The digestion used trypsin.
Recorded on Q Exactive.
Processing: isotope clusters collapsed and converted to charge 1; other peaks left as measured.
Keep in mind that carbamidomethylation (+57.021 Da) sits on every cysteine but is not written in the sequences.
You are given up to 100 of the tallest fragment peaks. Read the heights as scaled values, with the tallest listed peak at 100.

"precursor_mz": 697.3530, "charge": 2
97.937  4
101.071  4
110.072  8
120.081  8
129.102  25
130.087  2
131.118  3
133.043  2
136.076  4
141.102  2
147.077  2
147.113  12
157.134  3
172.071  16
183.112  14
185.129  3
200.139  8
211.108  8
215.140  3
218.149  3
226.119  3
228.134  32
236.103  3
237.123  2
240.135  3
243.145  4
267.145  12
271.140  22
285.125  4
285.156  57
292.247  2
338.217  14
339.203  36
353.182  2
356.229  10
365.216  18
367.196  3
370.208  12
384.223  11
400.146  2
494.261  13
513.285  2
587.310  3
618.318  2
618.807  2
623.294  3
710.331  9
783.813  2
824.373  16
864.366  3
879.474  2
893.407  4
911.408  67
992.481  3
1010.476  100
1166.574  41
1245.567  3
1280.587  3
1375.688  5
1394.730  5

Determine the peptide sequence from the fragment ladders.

From precursor m/z 697.3530 and charge 2+, the neutral mass comes to 1392.691 Da.

y series, C-terminal end first, starting from the mass of water plus a proton (19.018):
y1 147.113: +128.095 = K
y2 218.149: +71.036 = A
y3 365.216: +147.067 = F
y4 494.261: +129.045 = E
y5 623.294: +129.033 = E
y6 710.331: +87.037 = S
y7 824.373: +114.042 = N
y8 911.408: +87.035 = S
y9 1010.476: +99.068 = V
y ion 1166.574: +156.098 = possibly R, or G + V
From the last y ion up to MH+: 227.12 = possibly A + R, or L/I + N, or Q + V

b ions in order from the N-terminus, measured from a proton (1.007):
b2 228.134: +227.127 = possibly A + R, or L/I + N, or Q + V
b3 285.156: +57.022 = G
b4 384.223: +99.067 = V

Combined: [227.127]GVVSNSEEFAK. These steps give only the mass of each gap.

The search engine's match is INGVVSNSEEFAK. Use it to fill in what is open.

227.127: IN, 227.127 by calculation
Its calculated mass is 1392.689 Da, and the precursor gives 1392.691.

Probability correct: 0.99
Annotation: imm. F at 120.081; y1-H2O at 129.102; y1-NH3 at 130.087; y1 at 147.113; int. NG at 172.071; a2 at 200.139; b2-NH3 at 211.108; y2 at 218.149; b2 at 228.134; b3-H2O at 267.145; int. NGV at 271.140; b3 at 285.156; a4 at 356.229; y3 at 365.216; b4-NH3 at 367.196; int. NGVV at 370.208; b4 at 384.223; y4 at 494.261; y5 at 623.294; y6 at 710.331; y7 at 824.373; y8-H2O at 893.407; y8 at 911.408; y9-H2O at 992.481; y9 at 1010.476; y11 at 1166.574; y12 at 1280.587